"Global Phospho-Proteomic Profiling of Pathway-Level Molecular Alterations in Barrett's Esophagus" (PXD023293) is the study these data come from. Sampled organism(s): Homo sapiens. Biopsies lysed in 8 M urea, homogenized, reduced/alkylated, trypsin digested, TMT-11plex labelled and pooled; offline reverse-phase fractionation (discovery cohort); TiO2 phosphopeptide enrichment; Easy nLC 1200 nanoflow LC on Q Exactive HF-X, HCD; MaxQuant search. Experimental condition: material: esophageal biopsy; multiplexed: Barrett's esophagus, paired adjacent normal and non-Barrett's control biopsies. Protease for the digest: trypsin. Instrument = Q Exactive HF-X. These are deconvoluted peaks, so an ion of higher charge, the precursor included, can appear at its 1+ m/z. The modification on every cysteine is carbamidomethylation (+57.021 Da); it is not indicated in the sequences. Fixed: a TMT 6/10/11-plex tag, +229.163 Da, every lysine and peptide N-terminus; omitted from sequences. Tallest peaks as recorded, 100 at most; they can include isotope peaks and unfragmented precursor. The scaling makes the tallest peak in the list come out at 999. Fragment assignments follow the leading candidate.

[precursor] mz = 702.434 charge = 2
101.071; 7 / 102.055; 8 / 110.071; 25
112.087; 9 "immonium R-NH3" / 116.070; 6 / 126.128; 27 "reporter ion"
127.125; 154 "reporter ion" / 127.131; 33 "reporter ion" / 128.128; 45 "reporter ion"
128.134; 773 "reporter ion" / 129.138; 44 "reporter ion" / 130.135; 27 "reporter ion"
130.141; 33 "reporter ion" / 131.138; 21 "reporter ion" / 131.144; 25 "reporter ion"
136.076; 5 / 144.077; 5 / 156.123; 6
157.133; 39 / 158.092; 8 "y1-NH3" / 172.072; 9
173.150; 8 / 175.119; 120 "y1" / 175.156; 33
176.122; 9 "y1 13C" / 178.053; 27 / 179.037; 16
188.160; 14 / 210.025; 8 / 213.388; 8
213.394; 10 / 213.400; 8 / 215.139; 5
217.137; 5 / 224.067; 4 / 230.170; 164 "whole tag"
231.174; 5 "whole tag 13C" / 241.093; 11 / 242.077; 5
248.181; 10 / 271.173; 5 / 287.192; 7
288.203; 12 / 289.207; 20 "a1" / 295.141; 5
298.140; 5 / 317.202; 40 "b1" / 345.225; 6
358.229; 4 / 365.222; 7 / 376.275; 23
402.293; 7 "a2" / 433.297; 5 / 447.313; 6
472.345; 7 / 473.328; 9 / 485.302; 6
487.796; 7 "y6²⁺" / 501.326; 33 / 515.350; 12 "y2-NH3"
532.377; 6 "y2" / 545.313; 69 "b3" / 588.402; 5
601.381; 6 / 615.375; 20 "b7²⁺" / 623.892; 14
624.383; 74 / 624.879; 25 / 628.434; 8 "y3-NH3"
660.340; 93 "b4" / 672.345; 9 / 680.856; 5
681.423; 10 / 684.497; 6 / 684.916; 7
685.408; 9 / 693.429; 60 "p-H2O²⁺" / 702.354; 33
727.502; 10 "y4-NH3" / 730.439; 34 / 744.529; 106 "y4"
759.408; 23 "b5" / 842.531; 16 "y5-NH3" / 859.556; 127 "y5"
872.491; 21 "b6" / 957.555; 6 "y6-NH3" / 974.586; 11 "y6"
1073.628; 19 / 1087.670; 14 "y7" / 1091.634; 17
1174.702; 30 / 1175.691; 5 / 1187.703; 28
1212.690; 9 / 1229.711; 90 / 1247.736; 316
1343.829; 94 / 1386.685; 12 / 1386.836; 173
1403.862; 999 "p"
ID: SLDDVIKR
ID confidence: very strong
Mods: only the fixed ones
Elemental formula: C56[13C]8H112N14[15N]2O18
Calculated mass: 1402.8550 Da
Bonds covered: 7 of 7
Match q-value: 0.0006
Protein match: Aldehyde dehydrogenase 1A1 (ALDH1A1, P00352)
Location: 413-420
Species: Homo sapiens